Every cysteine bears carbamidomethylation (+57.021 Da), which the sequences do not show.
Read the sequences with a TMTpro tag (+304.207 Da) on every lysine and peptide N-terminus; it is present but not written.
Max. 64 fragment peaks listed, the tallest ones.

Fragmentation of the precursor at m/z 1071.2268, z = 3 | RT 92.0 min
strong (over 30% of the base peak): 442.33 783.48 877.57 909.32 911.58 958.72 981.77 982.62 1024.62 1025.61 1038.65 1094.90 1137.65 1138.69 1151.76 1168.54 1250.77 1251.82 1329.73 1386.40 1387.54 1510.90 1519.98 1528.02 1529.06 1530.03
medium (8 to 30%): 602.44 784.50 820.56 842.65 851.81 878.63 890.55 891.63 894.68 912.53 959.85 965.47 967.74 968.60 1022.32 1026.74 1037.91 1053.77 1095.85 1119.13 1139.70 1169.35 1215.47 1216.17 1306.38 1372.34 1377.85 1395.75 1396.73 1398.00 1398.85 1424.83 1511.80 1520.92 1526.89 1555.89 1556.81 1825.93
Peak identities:
y(4)	442.33
y(7) +NNL	783.48
y(8) +Q	911.58
y(9) +L	1024.62
y(10) +L	1137.65
y(11) +L	1250.77
y(15)++	851.81
y(16)++ +D	909.32
y(24)++	1398.00
b(3) +LAI	602.44
b(5) +CQ	890.55
b(9)	1395.75
b(11)++ +DE	820.56
b(14)++ +ANH	981.77
b(15)++ +L	1037.91
b(16)++ +L	1094.90
b(18)++ +LQ	1215.47
y(14)-NH3	1555.89
y(15)-H2O++	842.65
y(7) 13C	784.50
b(5) 13C	891.63
y(8) 13C	912.53
y(9) 13C	1025.61
y(10) 13C	1138.69
y(14)-NH3 13C	1556.81
Suggested sequence: LAICQWGFDDEANHLLLQNNLPAVR - 0.99
Modifications: only the fixed ones
Formula: C137[13C]7H224N38[15N]2O41S
Theoretical neutral mass: 3210.6569 Da
Precursor error: +0.5 ppm
Bonds covered: 12 of 24
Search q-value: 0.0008
From protein: T-complex protein 1 subunit epsilon (CCT5, P48643)
Protein positions: 299-323
Termini: one end was not made by the enzyme

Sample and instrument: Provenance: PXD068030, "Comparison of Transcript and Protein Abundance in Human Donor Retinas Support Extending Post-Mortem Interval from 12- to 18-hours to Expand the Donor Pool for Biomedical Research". The sample comes from Homo sapiens. Conditions of this sample: material: retina (macular punch inferior to fovea); mixed in multiplex: post-mortem interval 12 h and 18 h, 7 donors; fraction: high pH fraction 30% acetonitrile. The protease here was trypsin. Instrument: Orbitrap Eclipse, CID. The fragment scans are low resolution (about ±0.5 m/z).